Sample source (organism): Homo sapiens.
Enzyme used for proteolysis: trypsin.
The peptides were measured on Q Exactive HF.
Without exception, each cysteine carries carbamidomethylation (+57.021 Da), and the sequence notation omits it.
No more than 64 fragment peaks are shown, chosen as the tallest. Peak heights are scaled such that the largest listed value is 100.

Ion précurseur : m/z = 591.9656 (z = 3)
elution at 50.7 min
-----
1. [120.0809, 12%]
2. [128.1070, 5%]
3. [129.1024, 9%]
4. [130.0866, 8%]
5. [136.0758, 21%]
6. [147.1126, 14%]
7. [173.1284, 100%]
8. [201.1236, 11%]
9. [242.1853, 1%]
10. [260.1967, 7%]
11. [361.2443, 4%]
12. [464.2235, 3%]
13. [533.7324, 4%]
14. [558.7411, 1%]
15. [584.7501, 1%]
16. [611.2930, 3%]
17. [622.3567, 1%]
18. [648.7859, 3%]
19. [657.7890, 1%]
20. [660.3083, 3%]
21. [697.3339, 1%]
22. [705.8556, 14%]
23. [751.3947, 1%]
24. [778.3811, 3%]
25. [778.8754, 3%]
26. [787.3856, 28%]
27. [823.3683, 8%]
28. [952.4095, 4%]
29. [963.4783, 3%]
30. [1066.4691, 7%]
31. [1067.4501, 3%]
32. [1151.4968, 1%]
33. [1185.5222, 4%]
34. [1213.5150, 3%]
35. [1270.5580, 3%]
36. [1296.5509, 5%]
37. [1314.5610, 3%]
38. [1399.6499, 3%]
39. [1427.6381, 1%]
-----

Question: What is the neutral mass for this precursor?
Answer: Neutral mass: 1772.875 Da; formula: (m/z − 1.00728) × 3.

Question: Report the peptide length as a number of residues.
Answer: Peptide length = 15 residues.

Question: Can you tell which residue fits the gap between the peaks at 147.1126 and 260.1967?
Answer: Gap: 113.0841 | Match: leucine or isoleucine (L/I) | Residue mass: 113.0841

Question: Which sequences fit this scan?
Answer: SIYGSRFPDENFTLK (high, 99%)

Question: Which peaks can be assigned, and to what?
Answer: a2 (173.1284), y13 2+ (787.3856), Y immonium (136.0758), y12 2+ (705.8556), y1 (147.1126), F immonium (120.0809), b2 (201.1236), y1-H2O (129.1024), y1-NH3 (130.0866), y2 (260.1967), y3 (361.2443), y13-NH3 2+ (778.8754), y8 (963.4783), y13-H2O 2+ (778.3811), int(YGSR) (464.2235), y6 (751.3947), y2-H2O (242.1853), y5 (622.3567), y12-NH3 2+ (697.3339)

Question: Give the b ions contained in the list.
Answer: b2.

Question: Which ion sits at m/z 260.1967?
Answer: m/z 260.1967 corresponds to y2, i.e. the last 2 residues (LK), charge 1+.